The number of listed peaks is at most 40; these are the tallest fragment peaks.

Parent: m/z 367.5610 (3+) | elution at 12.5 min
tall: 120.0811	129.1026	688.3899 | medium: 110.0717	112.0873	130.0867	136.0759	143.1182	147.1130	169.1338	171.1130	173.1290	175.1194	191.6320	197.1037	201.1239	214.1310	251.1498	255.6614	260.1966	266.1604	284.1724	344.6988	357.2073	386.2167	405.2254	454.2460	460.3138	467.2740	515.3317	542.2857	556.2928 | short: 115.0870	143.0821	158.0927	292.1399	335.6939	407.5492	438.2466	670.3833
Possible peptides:
1) LKAQEASLIK (0.90)
Formula: C49H89N13O15
Precursor error: +1.0 ppm
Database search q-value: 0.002
Source protein: Centrosome-associated protein 350 (CEP350, Q5VT06)
Position in protein: 2083-2092
Protein's organism: Homo sapiens
Observed mass: 1099.661 Da
Fragment ions:
129.1026 y1-H2O
147.1130 y1
386.2167 y7-NH3^2
130.0867 y1-NH3
260.1966 y2
460.3138 y4

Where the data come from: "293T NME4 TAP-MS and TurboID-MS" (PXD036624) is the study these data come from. Source organism: Homo sapiens. Conditions of this sample: strain: HEK293T; material: cells; treatment: bait: NME4. The peptides result from digestion with trypsin. The instrument was Q Exactive HF, and the fragmentation method was HCD.